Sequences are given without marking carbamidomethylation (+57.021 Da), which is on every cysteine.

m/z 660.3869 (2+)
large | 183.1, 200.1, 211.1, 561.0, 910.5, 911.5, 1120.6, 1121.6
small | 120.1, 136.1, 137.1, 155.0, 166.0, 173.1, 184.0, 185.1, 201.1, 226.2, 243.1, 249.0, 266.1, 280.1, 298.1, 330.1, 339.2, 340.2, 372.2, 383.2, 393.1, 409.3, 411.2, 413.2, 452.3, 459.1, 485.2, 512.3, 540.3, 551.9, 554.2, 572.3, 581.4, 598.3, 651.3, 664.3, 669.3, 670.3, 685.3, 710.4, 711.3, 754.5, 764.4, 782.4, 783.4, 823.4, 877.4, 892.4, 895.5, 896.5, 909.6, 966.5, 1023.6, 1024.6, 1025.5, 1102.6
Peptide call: AQPLSLEELLAK[Label:13C(6)15N(2)] (confident)
Theoretical neutral mass: 1318.7588 Da
Precursor error: +0.4 ppm
Taxon: Homo sapiens
Precursor neutral mass: 1318.759 Da
Order not fixed by the main ion series: A1-Q2
Matched peaks: y1-H2O (137.1); y1 (155.0); b2-NH3 (183.1); b2 (200.1); y2 (226.2); b3-NH3 (280.1); y3 (339.2); b4-NH3 (393.1); y4 (452.3); y9^2 (512.3); y10-H2O^2 (551.9); y10^2 (561.0); y5 (581.4); y6 (710.4); y6 iso1 (711.3); y7 (823.4); y8-H2O (892.4); y8 (910.5); y8 iso1 (911.5); y9 (1023.6); y9 iso1 (1024.6); y10-H2O (1102.6); y10 (1120.6); y10 iso1 (1121.6)

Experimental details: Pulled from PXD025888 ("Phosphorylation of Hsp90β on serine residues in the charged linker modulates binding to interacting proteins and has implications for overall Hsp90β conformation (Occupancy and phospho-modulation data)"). Derived from Homo sapiens. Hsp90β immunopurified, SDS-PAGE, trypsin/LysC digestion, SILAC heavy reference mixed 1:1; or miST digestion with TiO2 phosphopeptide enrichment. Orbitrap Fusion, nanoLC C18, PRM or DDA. The instrument used was Orbitrap Fusion. MS2 resolution: low (0.5 m/z tolerance).